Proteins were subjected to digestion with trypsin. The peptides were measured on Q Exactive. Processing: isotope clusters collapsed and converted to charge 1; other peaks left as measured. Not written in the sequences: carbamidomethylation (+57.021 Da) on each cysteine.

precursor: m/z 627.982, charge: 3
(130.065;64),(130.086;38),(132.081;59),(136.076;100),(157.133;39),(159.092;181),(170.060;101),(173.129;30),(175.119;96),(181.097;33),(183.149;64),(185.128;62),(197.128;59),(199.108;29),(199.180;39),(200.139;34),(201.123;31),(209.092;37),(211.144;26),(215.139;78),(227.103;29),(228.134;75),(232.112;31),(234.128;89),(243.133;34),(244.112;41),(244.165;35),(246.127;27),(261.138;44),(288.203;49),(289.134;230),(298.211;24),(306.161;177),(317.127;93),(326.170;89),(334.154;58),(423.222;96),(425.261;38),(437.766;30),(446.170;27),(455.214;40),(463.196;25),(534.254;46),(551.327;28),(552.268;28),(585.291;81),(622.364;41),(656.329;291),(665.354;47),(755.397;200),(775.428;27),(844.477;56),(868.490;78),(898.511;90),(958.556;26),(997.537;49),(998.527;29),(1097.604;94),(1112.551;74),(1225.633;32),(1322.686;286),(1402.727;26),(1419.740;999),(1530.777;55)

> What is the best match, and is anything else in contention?
WFEPPLDELVACHLR (secure, 99%)

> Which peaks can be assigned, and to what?
W immonium 159.092
y1 175.119
int PL-CO 183.149
int EP-CO 199.108
int EP-H2O 209.092
int PL 211.144
int EL-CO 215.139
int EP 227.103
int EL 243.133
y2 288.203
a2 306.161
int PLD 326.170
b2 334.154
int PPLD 423.222
y3 425.261
int PLDE 455.214
b3 463.196
int PPLDE 552.268
y4 585.291
y5 656.329
int PPLDEL 665.354
y6 755.397
y9 1112.551
y10 1225.633
y11 1322.686
y12 1419.740
y13-H2O 1530.777

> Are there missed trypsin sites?
Missed sites: 0.

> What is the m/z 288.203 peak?
The identity of the m/z 288.203 peak is y2: the last 2 residues (LR), charge 1+.

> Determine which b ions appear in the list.
b2 and b3.

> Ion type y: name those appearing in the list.
y1, y2, y3, y4, y5, y6, y9, y10, y11 and y12.